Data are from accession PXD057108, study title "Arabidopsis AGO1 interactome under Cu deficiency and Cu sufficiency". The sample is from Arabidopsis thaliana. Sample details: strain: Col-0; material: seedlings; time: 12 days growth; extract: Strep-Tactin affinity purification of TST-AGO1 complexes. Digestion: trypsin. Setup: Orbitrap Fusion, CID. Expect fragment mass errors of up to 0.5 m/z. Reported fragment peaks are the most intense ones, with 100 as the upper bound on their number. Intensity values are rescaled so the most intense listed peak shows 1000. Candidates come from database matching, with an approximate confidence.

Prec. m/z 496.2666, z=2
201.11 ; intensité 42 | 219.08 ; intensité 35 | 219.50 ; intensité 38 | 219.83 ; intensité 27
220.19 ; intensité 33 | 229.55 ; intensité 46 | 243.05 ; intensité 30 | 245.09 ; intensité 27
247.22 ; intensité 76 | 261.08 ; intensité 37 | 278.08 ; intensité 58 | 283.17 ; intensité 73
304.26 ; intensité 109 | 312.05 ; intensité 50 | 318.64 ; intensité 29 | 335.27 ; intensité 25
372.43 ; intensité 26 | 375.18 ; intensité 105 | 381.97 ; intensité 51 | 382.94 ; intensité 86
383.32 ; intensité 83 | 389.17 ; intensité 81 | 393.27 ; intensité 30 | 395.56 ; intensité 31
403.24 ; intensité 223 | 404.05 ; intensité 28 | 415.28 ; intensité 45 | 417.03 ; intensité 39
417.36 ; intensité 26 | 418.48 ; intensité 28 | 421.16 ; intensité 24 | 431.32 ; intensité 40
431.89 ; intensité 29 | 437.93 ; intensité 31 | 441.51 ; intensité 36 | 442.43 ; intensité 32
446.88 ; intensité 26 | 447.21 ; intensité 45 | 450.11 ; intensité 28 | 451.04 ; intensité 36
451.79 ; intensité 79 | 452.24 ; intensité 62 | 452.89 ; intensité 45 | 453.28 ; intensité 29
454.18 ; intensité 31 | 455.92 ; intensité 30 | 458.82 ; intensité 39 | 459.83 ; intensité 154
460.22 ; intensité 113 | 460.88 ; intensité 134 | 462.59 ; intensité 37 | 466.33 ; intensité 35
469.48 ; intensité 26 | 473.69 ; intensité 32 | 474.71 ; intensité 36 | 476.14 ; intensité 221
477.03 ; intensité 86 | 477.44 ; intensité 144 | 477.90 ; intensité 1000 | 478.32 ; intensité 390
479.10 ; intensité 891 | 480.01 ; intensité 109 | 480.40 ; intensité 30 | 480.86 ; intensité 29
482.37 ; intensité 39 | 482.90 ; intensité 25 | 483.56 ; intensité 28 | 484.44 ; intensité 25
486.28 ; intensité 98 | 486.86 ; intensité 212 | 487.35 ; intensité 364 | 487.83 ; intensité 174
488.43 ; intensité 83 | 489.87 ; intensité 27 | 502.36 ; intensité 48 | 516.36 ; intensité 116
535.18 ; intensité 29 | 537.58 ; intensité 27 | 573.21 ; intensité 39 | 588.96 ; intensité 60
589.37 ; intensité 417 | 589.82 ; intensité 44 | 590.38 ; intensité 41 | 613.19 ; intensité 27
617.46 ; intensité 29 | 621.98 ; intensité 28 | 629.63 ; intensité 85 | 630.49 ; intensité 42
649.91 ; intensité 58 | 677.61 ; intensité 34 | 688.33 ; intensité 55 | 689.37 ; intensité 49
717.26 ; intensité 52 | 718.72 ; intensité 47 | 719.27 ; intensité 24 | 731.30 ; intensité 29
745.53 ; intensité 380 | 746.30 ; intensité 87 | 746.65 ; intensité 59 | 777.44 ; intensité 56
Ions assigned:
y4	476.14
y5	589.37
y7	745.53
b2	247.22
b4	403.24
b5	516.36
y2 or b3	304.26
prec-18(2+)	487.35
b4 isotope	404.05
y4 isotope	477.03
Candidate: VFGVIGDER, 99%
Backbone bonds with an ion: 3 of 8
Measured neutral mass: 990.519 Da
Residues whose order the peaks leave open: V1-F2, G3-V4, G6-R9